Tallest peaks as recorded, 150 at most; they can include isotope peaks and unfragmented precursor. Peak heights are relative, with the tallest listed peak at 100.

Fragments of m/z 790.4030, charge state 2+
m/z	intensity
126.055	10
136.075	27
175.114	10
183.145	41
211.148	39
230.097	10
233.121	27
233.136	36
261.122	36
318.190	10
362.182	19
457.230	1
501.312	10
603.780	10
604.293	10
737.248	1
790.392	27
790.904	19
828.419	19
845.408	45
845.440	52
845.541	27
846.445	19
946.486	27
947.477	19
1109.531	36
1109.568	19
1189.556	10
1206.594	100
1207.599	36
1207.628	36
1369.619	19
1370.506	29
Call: LPYPYTPC(cam)SNVIR
Probability correct: 99%
Calculated mass: 1578.7864 Da | Precursor error: +3.2 ppm | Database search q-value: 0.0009 | Neutral mass: 1578.791 Da | Residues the ladder does not order: L1-P2, P7-S9, N10-I12
Assigned peaks: immonium Y (136.075), y1 (175.114), a2 (183.145), b2 (211.148), int PY (261.122), y4 (501.312), y10++ (603.780), precursor++ (790.392), precursor++ isotope (790.904), y7-NH3 (828.419), y7 (845.440), y7 isotope (846.445), y8 (946.486), y8 isotope (947.477), y9 (1109.531), y10-NH3 (1189.556), y10 (1206.594), y10 isotope (1207.599), y11 (1369.619)

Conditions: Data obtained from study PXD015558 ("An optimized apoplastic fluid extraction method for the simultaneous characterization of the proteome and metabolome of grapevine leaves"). The sample material stems from Vitis vinifera. Sample conditions: material: leaf apoplastic fluid; extract: apoplastic proteins, methanol/ammonium acetate precipitated, in-gel trypsin digest. Proteins were subjected to digestion with trypsin. Acquisition instrument: TripleTOF 6600.